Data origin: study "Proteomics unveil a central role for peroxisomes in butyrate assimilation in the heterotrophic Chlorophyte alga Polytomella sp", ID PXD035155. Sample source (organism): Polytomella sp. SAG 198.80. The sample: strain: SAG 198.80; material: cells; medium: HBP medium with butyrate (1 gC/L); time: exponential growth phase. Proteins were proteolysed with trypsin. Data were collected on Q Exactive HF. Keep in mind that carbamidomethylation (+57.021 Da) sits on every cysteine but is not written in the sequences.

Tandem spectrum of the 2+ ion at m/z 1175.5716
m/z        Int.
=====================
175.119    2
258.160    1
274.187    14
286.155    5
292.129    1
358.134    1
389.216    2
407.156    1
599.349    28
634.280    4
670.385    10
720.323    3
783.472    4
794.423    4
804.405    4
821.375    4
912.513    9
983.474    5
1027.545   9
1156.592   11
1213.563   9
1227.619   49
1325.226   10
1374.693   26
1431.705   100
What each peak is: [(175.119, "y1+"), (258.160, "a2+"), (274.187, "y2+"), (286.155, "b2+"), (292.129, "int YQ"), (358.134, "int QDN"), (389.216, "y3+"), (407.156, "int YQD"), (599.349, "y5+"), (670.385, "y6+"), (783.472, "y7+"), (912.513, "y8+"), (1027.545, "y9+"), (1156.592, "y10+"), (1227.619, "y11+"), (1374.693, "y12+"), (1431.705, "y13+")]
Suggested sequence: VWYQDNLGFAEDELAPIDVR [very high]
Precursor error: +0.4 ppm; Intensity explained: 86%; Cleavages seen: 13 of 19; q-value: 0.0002; From protein: EF-hand domain-containing protein (PPAR00522_LOCUS18351, A0A7S0YM00); Residues: 372-391; Observed mass: 2349.129 Da